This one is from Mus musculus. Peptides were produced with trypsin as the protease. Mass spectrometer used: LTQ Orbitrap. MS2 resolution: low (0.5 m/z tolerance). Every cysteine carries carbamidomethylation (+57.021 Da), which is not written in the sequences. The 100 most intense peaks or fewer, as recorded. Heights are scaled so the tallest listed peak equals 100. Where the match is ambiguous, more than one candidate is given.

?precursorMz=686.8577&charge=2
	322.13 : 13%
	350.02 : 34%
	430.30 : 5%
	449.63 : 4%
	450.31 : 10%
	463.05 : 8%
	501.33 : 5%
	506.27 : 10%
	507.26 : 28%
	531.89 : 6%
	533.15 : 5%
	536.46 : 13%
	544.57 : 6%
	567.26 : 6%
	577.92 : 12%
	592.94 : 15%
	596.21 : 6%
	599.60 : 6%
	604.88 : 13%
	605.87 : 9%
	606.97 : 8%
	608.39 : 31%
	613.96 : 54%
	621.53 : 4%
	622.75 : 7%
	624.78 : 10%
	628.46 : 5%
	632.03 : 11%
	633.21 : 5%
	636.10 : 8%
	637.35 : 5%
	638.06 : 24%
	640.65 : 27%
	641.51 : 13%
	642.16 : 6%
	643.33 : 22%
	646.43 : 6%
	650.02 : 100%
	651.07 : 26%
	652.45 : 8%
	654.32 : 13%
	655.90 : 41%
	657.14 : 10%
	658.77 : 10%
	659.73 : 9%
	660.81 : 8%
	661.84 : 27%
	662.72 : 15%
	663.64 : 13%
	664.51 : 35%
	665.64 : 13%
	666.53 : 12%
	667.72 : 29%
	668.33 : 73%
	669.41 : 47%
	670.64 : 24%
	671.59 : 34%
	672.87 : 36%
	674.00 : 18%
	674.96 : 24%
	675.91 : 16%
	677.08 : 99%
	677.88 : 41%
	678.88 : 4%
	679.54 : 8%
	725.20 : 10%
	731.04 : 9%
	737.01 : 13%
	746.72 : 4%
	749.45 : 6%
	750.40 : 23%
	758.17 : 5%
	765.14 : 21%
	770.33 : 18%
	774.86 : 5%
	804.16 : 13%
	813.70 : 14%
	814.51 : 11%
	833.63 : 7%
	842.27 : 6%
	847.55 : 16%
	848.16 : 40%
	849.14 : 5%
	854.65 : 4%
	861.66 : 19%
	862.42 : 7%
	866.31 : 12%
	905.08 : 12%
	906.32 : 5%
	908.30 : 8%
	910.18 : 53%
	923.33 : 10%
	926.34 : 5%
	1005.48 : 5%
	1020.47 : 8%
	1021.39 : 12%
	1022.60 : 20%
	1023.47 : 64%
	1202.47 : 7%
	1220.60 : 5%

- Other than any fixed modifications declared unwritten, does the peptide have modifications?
  Yes; a heavy SILAC label on K12.

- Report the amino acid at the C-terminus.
  The residue is lysine (K).

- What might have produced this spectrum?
  YWLCAATGPSIK(+6.02)
Confidence in the match: 99%

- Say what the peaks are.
  1023.47  y10
350.02  b2
608.39  y6
507.26  y5
750.40  y8
765.14  b6
322.13  a2
866.31  b7
923.33  b8
450.31  y4
463.05  b3
1020.47  b9
1202.47  b11-H2O
1220.60  b11
1005.48  y10-H2O